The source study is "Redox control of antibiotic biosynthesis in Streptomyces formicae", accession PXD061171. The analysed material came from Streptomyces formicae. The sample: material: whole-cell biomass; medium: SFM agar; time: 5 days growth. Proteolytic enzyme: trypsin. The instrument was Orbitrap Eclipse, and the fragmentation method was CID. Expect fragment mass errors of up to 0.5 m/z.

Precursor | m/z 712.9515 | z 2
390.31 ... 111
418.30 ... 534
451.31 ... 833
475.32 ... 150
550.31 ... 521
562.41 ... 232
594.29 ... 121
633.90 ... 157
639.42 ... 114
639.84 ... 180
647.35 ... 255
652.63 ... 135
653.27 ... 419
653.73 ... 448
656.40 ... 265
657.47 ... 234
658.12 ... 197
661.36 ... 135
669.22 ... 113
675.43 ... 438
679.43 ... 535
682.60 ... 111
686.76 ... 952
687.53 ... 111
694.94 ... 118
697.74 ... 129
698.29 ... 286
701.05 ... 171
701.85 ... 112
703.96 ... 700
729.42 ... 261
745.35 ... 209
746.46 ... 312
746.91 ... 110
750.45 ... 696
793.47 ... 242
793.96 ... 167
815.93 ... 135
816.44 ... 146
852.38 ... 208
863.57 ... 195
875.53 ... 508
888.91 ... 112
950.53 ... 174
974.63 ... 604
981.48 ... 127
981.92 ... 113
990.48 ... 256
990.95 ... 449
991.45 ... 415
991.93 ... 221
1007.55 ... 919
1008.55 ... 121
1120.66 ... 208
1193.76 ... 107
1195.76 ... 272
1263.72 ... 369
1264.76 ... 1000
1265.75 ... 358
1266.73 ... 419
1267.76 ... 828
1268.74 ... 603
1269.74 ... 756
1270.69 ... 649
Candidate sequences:
1. (+304.21)-LGSIAEVK(+304.21), probability 99%
Modifications: a TMTpro tag on the N-terminus and a TMTpro tag on K8; Bond coverage: 7 of 7; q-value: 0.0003; Protein: RND multidrug efflux transporter, Acriflavin resistance protein (KY5_2148c, A0A291Q6M6); Protein positions: 783-790; Protein's organism: Streptomyces formicae; Observed mass: 1423.888 Da; Residues whose order the peaks leave open: none
Assigned peaks: 1007.55: y7, 451.31: y1, 703.96: p-H2O²⁺, 750.45: y4, 974.63: b7, 679.43: y3, 418.30: b1, 550.31: y2, 875.53: b6, 675.43: b4, 746.46: b5, 562.41: b3, 863.57: y5, 950.53: y6, 475.32: b2, 1008.55: y7 13C, 390.31: a1